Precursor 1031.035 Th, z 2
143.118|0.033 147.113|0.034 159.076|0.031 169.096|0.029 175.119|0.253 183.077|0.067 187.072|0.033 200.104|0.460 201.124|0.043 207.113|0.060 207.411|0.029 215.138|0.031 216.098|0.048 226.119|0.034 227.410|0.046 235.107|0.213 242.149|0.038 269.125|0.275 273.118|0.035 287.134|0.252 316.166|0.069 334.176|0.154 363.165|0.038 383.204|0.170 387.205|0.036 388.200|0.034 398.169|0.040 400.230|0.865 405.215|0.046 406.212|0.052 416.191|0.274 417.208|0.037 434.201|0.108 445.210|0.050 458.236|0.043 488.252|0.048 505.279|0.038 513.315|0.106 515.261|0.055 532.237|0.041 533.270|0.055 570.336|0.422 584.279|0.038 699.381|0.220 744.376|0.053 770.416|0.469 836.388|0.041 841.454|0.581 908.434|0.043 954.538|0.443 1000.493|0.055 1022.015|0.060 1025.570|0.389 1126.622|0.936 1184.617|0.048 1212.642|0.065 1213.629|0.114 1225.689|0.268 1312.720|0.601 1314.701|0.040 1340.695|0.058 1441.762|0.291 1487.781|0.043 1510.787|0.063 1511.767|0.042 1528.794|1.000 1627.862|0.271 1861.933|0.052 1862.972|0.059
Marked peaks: 175.119: y1 +R, 400.230: y3 +PQ, 513.315: y4 +L, 570.336: y5 +G, 699.381: y6 +E, 770.416: y7 +A, 841.454: y8 +A, 954.538: y9 +L, 1025.570: y10 +A, 1126.622: y11 +T, 1225.689: y12 +V, 1312.720: y13 +S, 1441.762: y14 +E, 1528.794: y15 +S, 1627.862: y16 +V, 200.104: b2 +AQ, 287.134: b3 +S, 434.201: b4 +F, 533.270: b5 +V, 836.388: b8 +SES, 383.204: y3-NH3, 1510.787: y15-H2O, 1511.767: y15-NH3, 183.077: b2-NH3, 269.125: b3-H2O, 416.191: b4-H2O, 515.261: b5-H2O, 505.279: a5, 159.076: int. EG-CO, 187.072: int. EG, 201.124: int. VT, 207.113: int. SF-CO, 216.098: int. QS, 226.119: int. PQ, 235.107: int. SF, 316.166: int. SFV-H2O, 334.176: int. SFV, 363.165: int. QSF
Rank 1: AQSFVSESVTALAAEGLPQR
How sure: 99%
Lower-ranked matches: nothing close
Modified residues: none
Formula: C89H145N25O31
Intensity explained: 87%
Backbone bonds with an ion: 17 of 19
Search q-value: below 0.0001
Protein: Co-chaperone DjlA N-terminal domain-containing protein (MXAN_5979, Q1CZQ9)
Location: 195-214
Species: Myxococcus xanthus
Precursor neutral mass: 2060.055 Da

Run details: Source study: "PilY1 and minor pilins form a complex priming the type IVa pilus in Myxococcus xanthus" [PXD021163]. The sample was taken from Myxococcus xanthus DK 1622. Peptides were produced with trypsin as the protease. Source instrument: Q Exactive.